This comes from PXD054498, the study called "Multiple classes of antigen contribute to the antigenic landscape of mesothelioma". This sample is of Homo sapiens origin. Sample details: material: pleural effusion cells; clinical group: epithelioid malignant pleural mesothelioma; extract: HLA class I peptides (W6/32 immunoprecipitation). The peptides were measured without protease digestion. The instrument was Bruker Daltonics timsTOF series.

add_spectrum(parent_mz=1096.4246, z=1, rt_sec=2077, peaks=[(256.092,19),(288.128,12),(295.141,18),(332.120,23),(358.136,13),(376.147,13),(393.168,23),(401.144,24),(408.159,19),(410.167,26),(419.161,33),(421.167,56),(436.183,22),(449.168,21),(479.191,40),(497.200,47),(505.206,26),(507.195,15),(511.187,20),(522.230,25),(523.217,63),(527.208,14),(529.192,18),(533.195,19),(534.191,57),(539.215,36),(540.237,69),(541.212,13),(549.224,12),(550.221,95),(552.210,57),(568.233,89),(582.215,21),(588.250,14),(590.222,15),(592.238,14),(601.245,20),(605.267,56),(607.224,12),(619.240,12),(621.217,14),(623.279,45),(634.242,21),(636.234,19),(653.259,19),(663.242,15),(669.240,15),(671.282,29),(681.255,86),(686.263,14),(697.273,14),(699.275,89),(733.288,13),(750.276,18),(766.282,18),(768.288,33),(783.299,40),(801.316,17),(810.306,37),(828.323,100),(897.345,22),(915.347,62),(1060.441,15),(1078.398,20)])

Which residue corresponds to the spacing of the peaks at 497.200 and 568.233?
The match is alanine (A): gap 71.033, residue mass 71.037.

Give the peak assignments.
y_4 = 529.192, b_2 = 295.141, b_3 = 410.167, b_4 = 497.200, b_5 = 568.233, b_6 = 699.275, b_7 = 828.323, b_8 = 915.347, y_4-H2O = 511.187, y_5-H2O = 582.215, b_4-H2O = 479.191, b_5-H2O = 550.221, b_7-H2O = 810.306, b_8-H2O = 897.345, a_5 = 540.237, a_6 = 671.282, parent-H2O = 1078.398, int AME = 332.120, int SAME = 419.161, int FDSA = 421.167

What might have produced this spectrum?
- FFDSAMESY, 0.99

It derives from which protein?
Phospholipid transfer protein (PLTP, P55058), residues 272 to 280.

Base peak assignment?
Peak at m/z 828.323, assigned b_7: the first 7 residues (FFDSAME), charge 1+.

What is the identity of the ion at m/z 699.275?
You are looking at b_6 at m/z 699.275, which corresponds to the first 6 residues (FFDSAM), charge 1+.

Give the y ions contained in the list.
y4.